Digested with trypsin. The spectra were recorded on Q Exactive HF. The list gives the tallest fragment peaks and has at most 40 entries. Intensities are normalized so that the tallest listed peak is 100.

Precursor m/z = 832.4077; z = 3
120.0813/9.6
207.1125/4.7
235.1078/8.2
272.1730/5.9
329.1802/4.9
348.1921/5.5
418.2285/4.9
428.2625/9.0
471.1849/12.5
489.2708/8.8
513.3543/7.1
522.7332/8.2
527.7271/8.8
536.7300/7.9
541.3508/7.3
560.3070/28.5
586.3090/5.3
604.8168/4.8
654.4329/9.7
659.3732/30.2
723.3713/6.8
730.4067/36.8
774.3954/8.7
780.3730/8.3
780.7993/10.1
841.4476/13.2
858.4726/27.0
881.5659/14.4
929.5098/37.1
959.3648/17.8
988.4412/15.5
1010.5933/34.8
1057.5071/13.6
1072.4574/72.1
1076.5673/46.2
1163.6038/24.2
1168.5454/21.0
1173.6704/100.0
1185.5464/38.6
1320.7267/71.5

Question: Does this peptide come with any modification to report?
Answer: Yes, the peptide has carbamidomethylation on C5 and oxidation on M7.

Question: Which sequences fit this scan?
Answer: EGIHC[Carbamidomethyl]NM[Oxidation]TLLFSFAQAVAAAEAK
Match confidence: secure, 99%
Lower-ranked matches: n/a

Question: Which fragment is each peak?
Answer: 120.0813 imm F | 207.1125 FS-CO internal | 235.1078 FS internal | 329.1802 y3-H2O | 348.1921 LFS internal | 418.2285 y4 | 471.1849 b8-H2O²⁺ | 489.2708 y5 | 527.7271 b9-H2O²⁺ | 536.7300 b9²⁺ | 560.3070 y6 | 659.3732 y7 | 730.4067 y8 | 841.4476 y9-NH3 | 858.4726 y9 | 929.5098 y10 | 959.3648 b8 | 1072.4574 b9 | 1076.5673 y11 | 1163.6038 y12 | 1185.5464 b10

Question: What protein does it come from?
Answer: transaldolase (BN1205_026040, A0A0F7V1Q1, Toxoplasma gondii), residues 184 to 206; number of other genes with the same peptide: 1.

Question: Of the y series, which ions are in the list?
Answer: y4, y5, y6, y7, y8, y9, y10, y11 and y12.

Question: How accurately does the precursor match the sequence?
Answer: Theoretical m/z 832.4068; mass error +1.1 ppm.